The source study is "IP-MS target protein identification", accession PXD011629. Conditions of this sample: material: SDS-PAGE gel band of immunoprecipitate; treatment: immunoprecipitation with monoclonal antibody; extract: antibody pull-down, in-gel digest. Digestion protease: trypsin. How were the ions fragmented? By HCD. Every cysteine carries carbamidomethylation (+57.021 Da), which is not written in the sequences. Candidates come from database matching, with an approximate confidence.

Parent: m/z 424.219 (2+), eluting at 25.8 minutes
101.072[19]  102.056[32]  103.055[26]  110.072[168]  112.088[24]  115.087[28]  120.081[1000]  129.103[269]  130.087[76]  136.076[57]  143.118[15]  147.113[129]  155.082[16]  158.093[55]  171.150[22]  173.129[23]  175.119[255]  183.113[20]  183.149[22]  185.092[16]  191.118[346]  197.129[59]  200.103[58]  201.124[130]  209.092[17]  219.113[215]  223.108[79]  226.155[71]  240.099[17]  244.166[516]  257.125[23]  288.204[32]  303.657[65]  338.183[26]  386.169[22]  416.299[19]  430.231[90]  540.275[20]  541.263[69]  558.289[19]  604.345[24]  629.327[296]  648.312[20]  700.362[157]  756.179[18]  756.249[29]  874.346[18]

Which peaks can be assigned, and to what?
147.113	y1
244.166	y2
430.231	y4
558.289	y5
629.327	y6
700.362	y7
219.113	b2
129.103	y1-H2O
130.087	y1-NH3
226.155	y2-H2O
540.275	y5-H2O
541.263	y5-NH3
191.118	a2
200.103	internal-AQ
257.125	internal-AQG
386.169	internal-AQGE
101.072	imm(Q)
102.056	imm(E)
120.081	imm(F)

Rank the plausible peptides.
FAAQGEPK
Confidence: confident, 99%

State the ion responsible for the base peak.
That peak, m/z 120.081, is imm(F): the immonium ion of phenylalanine.